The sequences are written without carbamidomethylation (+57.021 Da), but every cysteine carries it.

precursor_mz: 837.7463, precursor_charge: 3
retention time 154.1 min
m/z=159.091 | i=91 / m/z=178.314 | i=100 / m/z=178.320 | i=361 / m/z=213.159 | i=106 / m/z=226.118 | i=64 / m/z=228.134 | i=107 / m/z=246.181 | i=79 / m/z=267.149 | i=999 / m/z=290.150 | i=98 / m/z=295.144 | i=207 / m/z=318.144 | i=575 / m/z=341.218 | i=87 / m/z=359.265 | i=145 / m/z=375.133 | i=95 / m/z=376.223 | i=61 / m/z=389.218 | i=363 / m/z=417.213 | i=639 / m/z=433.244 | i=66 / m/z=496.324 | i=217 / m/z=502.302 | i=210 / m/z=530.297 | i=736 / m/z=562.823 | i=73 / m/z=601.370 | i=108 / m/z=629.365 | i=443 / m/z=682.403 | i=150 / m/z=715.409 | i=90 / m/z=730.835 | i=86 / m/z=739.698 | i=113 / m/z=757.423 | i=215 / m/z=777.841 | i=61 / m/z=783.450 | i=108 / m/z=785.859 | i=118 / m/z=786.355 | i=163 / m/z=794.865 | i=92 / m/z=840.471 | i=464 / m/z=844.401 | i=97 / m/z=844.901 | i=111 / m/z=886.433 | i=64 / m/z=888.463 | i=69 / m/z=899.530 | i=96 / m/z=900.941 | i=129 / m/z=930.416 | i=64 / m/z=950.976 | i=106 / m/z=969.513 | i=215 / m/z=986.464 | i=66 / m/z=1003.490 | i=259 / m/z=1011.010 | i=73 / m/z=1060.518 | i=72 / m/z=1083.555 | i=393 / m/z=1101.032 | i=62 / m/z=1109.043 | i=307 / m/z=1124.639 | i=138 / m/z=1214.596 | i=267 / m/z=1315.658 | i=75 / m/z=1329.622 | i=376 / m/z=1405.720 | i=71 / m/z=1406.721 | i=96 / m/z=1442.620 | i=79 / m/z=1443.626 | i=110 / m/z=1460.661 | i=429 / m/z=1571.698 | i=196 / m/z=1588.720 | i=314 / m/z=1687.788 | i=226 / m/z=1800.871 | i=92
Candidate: FFPGYVLVQMDMNEGTWHLVK
Confidence: 99%
Close rivals: none in contention
Chemical formula: C118H171N27O30S2
Calculated mass: 2510.2127 Da
Mass error: +1.8 ppm
Measured neutral mass: 2510.217 Da
Order not shown by the fragments: G4-V6, V20-K21
Annotation: {"267.149": "a2", "530.297": "PGYVL internal", "417.213": "PGYV internal", "318.144": "PGY internal", "840.471": "y7", "629.365": "PGYVLV internal", "1460.661": "y12", "1083.555": "y9", "1329.622": "y11", "1588.720": "y13", "1109.043": "y19^2+", "1214.596": "y10", "1687.788": "y14", "496.324": "y4", "969.513": "y8", "295.144": "b2", "1571.698": "y13-NH3", "786.355": "y13-NH3^2+", "682.403": "y5", "359.265": "y3", "900.941": "y15^2+", "785.859": "y13-H2O^2+", "739.698": "y19^3+", "844.901": "y14^2+ M+1", "1443.626": "y12-NH3", "783.450": "y6", "228.134": "VQ internal", "213.159": "VL internal", "844.401": "y14^2+", "375.133": "QMD internal", "1800.871": "y15", "794.865": "y13^2+", "159.091": "W immonium", "341.218": "LVQ internal", "730.835": "y12^2+", "246.181": "y2", "1060.518": "y18^2+", "433.244": "GYVL internal", "376.223": "YVL internal"}

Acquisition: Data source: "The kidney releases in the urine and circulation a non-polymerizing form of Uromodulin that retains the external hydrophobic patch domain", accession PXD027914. The sample: organism: Homo sapiens; method: Orbitrap Fusion Lumos, trypsin digest, EThcD. The digestion used trypsin. The data were collected using HCD fragmentation.